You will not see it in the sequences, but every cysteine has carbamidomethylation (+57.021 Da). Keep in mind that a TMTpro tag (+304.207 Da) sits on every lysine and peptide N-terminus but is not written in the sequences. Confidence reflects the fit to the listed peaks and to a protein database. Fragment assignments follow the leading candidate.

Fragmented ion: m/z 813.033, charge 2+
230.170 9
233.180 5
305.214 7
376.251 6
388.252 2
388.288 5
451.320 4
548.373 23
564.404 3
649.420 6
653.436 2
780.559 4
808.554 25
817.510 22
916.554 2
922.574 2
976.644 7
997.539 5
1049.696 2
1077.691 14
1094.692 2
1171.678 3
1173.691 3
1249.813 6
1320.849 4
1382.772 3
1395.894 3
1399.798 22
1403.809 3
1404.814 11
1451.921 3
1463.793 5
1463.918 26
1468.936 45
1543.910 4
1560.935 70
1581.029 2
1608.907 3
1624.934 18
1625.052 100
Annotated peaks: [(451.320, "y(1)"), (548.373, "y(2)"), (649.420, "y(3)"), (817.510, "y(5)"), (1249.813, "y(6)"), (376.251, "b(1)"), (808.554, "b(2)"), (976.644, "b(4)"), (1077.691, "b(5)"), (780.559, "a(2)"), (1049.696, "a(5)"), (1625.052, "parent"), (305.214, "intact tag")]
Rank 1: AKPATPK
P(correct): 0.98
Modifications: only the fixed ones
Chemical formula: C56[13C]21H132N12[15N]6O18
Monoisotopic mass: 1624.0494 Da
Protein's organism: Python bivittatus
Observed mass: 1624.051 Da
Residues the ladder does not order: P3-A4

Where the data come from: Sample origin: Python bivittatus. Experimental condition: material: heart ventricle tissue; mixed: pooled feeding timepoints (TMT multiplex). The digest was prepared with trypsin. Measured on Q Exactive HF-X. These are deconvoluted peaks, so an ion of higher charge, the precursor included, can appear at its 1+ m/z.